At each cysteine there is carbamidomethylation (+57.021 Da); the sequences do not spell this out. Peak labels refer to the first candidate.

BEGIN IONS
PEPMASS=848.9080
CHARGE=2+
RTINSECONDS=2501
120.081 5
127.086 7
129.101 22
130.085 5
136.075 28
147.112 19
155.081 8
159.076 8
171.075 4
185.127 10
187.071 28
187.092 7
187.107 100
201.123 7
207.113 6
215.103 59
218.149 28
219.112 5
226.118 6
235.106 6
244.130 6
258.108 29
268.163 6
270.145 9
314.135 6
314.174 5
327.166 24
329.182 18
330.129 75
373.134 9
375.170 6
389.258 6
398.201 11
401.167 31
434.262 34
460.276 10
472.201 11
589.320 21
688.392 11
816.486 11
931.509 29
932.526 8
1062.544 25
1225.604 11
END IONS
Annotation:
| m/z | ion |
|---|---|
| 147.11 | y1 |
| 218.15 | y2 |
| 460.28 | y4 |
| 589.32 | y5 |
| 688.39 | y6 |
| 816.49 | y7 |
| 931.51 | y8 |
| 1062.54 | y9 |
| 1225.60 | y10 |
| 215.10 | b2 |
| 330.13 | b3 |
| 401.17 | b4 |
| 472.20 | b5 |
| 129.10 | y1-18 |
| 130.09 | y1-17 |
| 201.12 | y2-17 |
| 329.18 | y3-18 |
| 187.11 | a2 |
| 159.08 | int(DA-28) |
| 187.07 | int(DA) |
| 207.11 | int(AY-28) |
| 235.11 | int(AY) |
| 244.13 | int(N(+0.98)K) |
| 258.11 | int(DAA) |
| 314.17 | int(LEA) |
| 375.17 | int(MN(+0.98)K) |
| 136.08 | Y immonium |
Likeliest peptide: DVDAAYMN(+0.98)KVELEAK
Est. probability: 99%
Precursor error: -0.7 ppm | Share of listed intensity explained: 79% | Bonds covered: 12 of 14 | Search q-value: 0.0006 | Observed mass: 1695.801 Da | Residues whose order the peaks leave open: D1-V2, L12-E13

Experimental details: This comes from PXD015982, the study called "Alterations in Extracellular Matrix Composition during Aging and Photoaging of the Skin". The origin of the sample is Homo sapiens. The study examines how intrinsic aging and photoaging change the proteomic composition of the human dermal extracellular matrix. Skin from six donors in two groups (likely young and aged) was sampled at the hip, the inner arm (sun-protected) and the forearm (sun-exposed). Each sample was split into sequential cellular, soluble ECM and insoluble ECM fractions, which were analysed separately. Conditions of this sample: material: skin, hip. Protein digestion was performed with trypsin. Instrument of acquisition: LTQ Orbitrap Velos.